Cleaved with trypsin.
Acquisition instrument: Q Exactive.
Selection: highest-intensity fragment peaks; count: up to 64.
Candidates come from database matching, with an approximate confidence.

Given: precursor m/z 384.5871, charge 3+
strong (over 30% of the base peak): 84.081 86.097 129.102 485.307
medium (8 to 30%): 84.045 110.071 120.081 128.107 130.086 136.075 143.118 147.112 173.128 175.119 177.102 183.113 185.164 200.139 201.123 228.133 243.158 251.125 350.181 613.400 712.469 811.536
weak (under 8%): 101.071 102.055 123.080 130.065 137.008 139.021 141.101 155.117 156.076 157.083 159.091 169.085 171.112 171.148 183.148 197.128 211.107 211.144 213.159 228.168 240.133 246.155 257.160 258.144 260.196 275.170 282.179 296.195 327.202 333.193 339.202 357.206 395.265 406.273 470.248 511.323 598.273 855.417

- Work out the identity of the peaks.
  147.112 y1 | 275.170 y2 | 485.307 y4 | 243.158 y4 2+ | 613.400 y5 | 712.469 y6 | 811.536 y7 | 406.273 y7 2+ | 228.133 b2 | 129.102 y1-H2O | 130.086 y1-NH3 | 257.160 y2-H2O | 258.144 y2-NH3 | 511.323 y9-NH3 2+ | 211.107 b2-NH3 | 200.139 a2 | 183.148 int. PL-CO | 185.164 int. LV-CO | 211.144 int. PL | 213.159 int. LV | 228.168 int. VK | 327.202 int. NLV | 339.202 int. PLQ | 84.045 immonium Q-NH3 | 84.081 immonium K-NH3 | 86.097 immonium L/I | 101.071 immonium Q

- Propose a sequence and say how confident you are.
  LNLVVKPLQK
Estimated confidence: 0.99